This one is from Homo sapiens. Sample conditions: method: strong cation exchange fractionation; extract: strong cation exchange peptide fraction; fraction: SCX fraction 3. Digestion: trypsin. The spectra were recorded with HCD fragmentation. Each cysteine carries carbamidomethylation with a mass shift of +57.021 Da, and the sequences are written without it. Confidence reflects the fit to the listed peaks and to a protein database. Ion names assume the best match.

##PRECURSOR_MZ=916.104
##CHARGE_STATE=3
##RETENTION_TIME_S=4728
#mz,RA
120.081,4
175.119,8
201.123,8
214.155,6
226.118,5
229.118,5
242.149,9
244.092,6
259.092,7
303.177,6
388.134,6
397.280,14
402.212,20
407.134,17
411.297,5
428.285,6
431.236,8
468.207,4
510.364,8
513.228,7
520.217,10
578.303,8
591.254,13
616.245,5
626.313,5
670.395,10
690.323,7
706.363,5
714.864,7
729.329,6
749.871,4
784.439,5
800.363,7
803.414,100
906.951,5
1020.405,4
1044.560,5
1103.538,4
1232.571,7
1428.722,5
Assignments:
ion	m/z
y1	175.119
y2	303.177
y3	431.236
y4	578.303
y5	706.363
y6	803.414
y6²⁺	402.212
y8	1044.560
y12	1428.722
y12²⁺	714.864
b2	229.118
b5	616.245
b6	729.329
b7	800.363
y13-NH3²⁺	749.871
a2	201.123
internal QI-CO	214.155
internal PQ	226.118
internal QI	242.149
internal EE	259.092
internal EEE	388.134
internal PTGEQ	513.228
internal PTGEQI	626.313
F immonium	120.081
Interpretation: EVEEELATSGGQSPTGEQIPQFQQR picked at isotope +1
Match confidence: 90%
Chemical formula: C115H181N33O45
Calculated mass: 2744.2889 Da
Share of listed intensity explained: 67%
Bonds covered: 12 of 24
Taxon: Homo sapiens
Measured neutral mass: 2745.290 Da (M+1 peak)